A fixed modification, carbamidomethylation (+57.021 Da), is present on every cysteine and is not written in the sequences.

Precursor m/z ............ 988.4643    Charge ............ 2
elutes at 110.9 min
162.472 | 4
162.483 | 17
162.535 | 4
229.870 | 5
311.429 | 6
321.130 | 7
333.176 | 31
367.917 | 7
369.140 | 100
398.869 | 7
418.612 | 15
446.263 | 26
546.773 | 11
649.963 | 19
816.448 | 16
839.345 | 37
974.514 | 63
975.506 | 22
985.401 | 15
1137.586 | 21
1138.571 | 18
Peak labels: 333.176 y3; 446.263 y4; 816.448 y7; 974.514 y9; 1137.586 y10; 369.140 b3; 839.345 b7; 985.401 b8-NH3
Candidate: [-17.0265]-QEQIDNQYGTLQELGEK
Estimated confidence: good
Formula: C84H130N22O33
Error: -1.5 ppm
Neutral mass: 1974.914 Da
Order not fixed by the main ion series: Q1-Q3, I4-Q7, G9-T10, L11-E13, G15-K17

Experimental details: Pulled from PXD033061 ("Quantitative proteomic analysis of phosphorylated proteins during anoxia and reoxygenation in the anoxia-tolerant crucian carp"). The sample under study is from Carassius carassius. Experimental condition: material: brain; extract: phosphopeptides (TiO2 enrichment). Proteins were digested with trypsin. The instrument in this experiment was Q Exactive.